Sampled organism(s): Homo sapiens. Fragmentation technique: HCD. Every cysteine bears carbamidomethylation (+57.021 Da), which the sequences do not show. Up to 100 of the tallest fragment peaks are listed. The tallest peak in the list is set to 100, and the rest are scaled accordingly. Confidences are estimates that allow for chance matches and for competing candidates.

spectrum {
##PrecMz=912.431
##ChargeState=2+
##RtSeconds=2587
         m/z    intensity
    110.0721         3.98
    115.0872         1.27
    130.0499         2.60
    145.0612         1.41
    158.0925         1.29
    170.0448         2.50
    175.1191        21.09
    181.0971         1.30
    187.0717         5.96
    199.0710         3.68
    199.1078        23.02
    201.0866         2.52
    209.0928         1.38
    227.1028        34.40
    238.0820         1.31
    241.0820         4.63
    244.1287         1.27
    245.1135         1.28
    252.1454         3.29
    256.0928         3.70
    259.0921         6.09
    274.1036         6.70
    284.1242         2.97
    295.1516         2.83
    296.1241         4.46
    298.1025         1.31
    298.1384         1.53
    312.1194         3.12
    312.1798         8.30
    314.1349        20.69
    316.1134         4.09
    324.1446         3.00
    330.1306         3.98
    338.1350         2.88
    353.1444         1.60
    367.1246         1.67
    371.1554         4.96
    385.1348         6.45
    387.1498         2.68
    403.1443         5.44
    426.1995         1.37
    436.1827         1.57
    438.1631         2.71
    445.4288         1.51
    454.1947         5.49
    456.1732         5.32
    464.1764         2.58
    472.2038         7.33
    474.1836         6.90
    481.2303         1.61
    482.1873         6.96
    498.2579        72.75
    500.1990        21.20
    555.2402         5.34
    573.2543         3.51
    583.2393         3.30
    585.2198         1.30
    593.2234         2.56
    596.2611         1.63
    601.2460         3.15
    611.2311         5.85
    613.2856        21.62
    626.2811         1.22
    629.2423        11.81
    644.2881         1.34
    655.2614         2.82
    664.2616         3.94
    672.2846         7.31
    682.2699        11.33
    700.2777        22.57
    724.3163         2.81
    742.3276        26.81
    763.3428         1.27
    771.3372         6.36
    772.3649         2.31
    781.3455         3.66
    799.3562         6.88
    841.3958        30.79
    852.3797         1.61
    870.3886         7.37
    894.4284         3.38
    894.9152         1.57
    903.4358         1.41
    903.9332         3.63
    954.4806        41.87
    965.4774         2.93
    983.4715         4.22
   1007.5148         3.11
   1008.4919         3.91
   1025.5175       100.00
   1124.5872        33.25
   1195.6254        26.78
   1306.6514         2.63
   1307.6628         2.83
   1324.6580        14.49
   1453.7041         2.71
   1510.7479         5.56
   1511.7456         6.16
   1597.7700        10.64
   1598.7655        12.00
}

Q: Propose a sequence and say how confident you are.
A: PESGEEAVALVEDWHR, probability 0.99

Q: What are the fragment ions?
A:
imm(H) 110.0721
internal-SG 145.0612
y1-NH3 158.0925
y1 175.1191
internal-GE 187.0717
a2 199.1078
internal-EA 201.0866
b2-H2O 209.0928
b2 227.1028
internal-EE-H2O 241.0820
internal-ESG-H2O 256.0928
internal-EE 259.0921
internal-ESG 274.1036
y2-NH3 295.1516
b3-H2O 296.1241
internal-GEE-H2O 298.1025
internal-EEA-H2O 312.1194
y2 312.1798
b3 314.1349
internal-GEE 316.1134
internal-WH 324.1446
internal-EEA 330.1306
b4-H2O 353.1444
b4 371.1554
internal-GEEA 387.1498
internal-ESGE 403.1443
a5 472.2038
y3-NH3 481.2303
b5-H2O 482.1873
y3 498.2579
b5 500.1990
y4-NH3 596.2611
a6 601.2460
b6-H2O 611.2311
y4 613.2856
b6 629.2423
a7 672.2846
b7-H2O 682.2699
b7 700.2777
y5-H2O 724.3163
y5 742.3276
y6 841.3958
b9-H2O 852.3797
b9 870.3886
precursor-H2O++ 903.4358
y7 954.4806
b10 983.4715
y8-H2O 1007.5148
y8-NH3 1008.4919
y8 1025.5175
y9 1124.5872
y10 1195.6254
y11-H2O 1306.6514
y11-H2O 13C 1307.6628
y11 1324.6580
y12 1453.7041
y14 1597.7700
y14 13C 1598.7655

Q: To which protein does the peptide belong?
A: Zinc finger and SCAN domain-containing protein 20 (ZSCAN20, P17040), residues 116 to 131.

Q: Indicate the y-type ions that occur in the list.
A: y1, y2, y3, y4, y5, y6, y7, y8, y9, y10, y11, y12 and y14.

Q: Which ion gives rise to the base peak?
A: m/z 1025.5175 is identified as y8, representing the last 8 residues (ALVEDWHR), charge 1+.